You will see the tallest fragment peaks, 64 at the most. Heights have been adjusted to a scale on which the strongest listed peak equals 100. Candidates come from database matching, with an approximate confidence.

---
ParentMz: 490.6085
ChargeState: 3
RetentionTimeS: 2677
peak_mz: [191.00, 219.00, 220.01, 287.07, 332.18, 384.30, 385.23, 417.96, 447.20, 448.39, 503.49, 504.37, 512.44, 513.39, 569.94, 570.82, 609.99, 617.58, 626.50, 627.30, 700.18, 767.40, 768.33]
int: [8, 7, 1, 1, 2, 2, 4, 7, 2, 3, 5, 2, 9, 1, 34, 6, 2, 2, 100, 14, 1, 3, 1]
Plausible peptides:
#1 AFLDQKPEGVPLR	0.99
Modifications: none
Molecular formula: C67H108N18O19
Calculated monoisotopic mass: 1468.8038 Da
Bond coverage: 6 of 12
Observed mass: 1468.804 Da
Order taken from the database: A1-F2, P7-V10, P11-R13
Fragment assignments:
* 626.50 = y11++
* 569.94 = y10++
* 512.44 = y9++
* 191.00 = a2+
* 219.00 = b2+
* 417.96 = y11+++
* 503.49 = y9-H2O++
* 385.23 = y3+
* 448.39 = y8++
* 767.40 = y7+
* 384.30 = y7++
* 332.18 = b3+
* 447.20 = b4+
* 768.33 = y7+ iso1

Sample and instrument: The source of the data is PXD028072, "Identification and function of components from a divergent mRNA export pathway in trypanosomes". The specimen is from Trypanosoma cruzi Dm28c. The sample: strain: Dm28c; genotype: wild type. Enzymatic digestion was performed using trypsin. MS used: LTQ Orbitrap XL ETD. Expect fragment mass errors of up to 0.5 m/z.